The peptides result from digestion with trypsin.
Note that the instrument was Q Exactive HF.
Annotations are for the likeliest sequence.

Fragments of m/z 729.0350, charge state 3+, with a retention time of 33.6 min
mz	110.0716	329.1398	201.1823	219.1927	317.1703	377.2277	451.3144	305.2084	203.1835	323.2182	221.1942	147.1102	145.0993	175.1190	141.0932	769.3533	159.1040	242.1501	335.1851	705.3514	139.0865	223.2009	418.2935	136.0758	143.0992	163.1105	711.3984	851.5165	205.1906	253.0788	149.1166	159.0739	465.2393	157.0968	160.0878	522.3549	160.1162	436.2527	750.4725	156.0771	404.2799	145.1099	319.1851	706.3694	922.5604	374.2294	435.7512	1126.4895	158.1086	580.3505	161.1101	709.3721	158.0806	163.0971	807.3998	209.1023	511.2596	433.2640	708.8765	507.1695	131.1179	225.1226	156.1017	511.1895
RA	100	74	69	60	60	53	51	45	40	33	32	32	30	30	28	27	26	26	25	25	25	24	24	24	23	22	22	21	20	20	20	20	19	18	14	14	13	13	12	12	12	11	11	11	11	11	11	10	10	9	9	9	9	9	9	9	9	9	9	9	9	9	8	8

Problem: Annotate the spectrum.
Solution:
110.0716: imm. H
451.3144: y(1)
769.3533: b(4)
705.3514: b(4)-CH4SO
851.5165: y(5)
436.2527: b(1)
750.4725: y(4)
922.5604: y(6)
1126.4895: b(7)
709.3721: y(10) 2+ isotope
511.2596: y(11) 3+
708.8765: y(10) 2+

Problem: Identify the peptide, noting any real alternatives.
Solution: [+304.2054]-MM[+15.9949]ADPMEHATGLEK[+304.2054] (prob. 98%)